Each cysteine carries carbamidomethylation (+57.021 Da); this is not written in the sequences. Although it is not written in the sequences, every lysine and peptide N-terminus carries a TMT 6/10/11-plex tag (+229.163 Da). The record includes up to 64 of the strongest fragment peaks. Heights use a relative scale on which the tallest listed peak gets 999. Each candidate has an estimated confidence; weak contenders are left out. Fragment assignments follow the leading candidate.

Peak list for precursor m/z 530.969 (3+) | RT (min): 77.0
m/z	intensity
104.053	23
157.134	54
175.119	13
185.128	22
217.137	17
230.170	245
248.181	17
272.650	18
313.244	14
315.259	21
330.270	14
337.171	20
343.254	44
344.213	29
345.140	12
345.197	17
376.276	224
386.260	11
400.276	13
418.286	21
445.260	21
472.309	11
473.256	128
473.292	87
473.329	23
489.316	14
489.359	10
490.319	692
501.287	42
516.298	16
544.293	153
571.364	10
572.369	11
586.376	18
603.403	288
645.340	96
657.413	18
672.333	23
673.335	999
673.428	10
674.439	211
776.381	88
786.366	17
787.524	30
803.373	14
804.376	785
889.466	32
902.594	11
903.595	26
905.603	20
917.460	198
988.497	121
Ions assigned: 376.276: y1 | 490.319: y2 | 603.403: y3 | 674.439: y4 | 787.524: y5 | 344.213: b1 | 473.256: b2 | 544.293: b3 | 673.335: b4 | 804.376: b5 | 917.460: b6 | 988.497: b7 | 472.309: y2-H2O | 473.292: y2-NH3 | 586.376: y3-NH3 | 657.413: y4-NH3 | 786.366: b5-H2O | 445.260: a2 | 516.298: a3 | 645.340: a4 | 776.381: a5 | 889.466: a6 | 157.134: LA-CO internal | 185.128: LA internal | 104.053: M immonium | 230.170: intact tag
Top hit: NEAEMLAINK
Assignment confidence: 99%
Alternative assignments: none in contention
Formula: C63[13C]8H121N15[15N]2O21S
Calculated mass: 1589.8853 Da
Intensity explained: 91%
Backbone bonds with an ion: 9 of 9
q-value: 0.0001
Source protein: Pyrethroid hydrolase Ces2e (Ces2e, Q8BK48)
Location: 296-305
Species: Mus musculus
Order not fixed by the main ion series: none

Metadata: Sample from Mus musculus. Experimental condition: material: jejunal tissue. The proteins were cleaved with trypsin. Instrument used: Orbitrap Fusion Lumos. Fragmentation used: HCD.